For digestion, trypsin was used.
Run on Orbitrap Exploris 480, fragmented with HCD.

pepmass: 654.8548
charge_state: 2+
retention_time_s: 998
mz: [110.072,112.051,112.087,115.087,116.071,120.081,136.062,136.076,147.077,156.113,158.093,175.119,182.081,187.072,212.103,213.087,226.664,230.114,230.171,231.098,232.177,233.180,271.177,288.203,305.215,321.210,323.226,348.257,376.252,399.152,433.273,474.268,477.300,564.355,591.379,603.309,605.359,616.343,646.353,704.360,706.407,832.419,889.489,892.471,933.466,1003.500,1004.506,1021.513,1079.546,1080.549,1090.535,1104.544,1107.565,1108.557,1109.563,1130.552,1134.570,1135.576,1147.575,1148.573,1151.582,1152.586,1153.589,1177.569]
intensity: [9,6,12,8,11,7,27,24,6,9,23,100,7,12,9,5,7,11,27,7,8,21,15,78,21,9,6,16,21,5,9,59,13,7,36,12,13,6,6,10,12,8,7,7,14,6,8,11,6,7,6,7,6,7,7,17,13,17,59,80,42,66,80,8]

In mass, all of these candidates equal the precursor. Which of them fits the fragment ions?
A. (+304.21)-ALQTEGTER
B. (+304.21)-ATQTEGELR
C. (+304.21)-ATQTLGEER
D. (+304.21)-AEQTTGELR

Result: B, (+304.21)-ATQTEGELR. How many b and y ions match? 3 for A, 13 for B, 9 for C and 7 for D.

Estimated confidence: high
Fragment annotation: 175.119 y1, 288.203 y2, 474.268 y4, 158.093 y1-NH3, 376.252 b1, 305.215 intact tag, 348.257 a1, 271.177 y2-NH3, 933.466 y8, 605.359 b3, 477.300 b2, 112.087 imm(R-NH3), 603.309 y5, 706.407 b4, 1021.513 b7, 704.360 y6, 832.419 y7, 892.471 b6, 1003.500 b7-H2O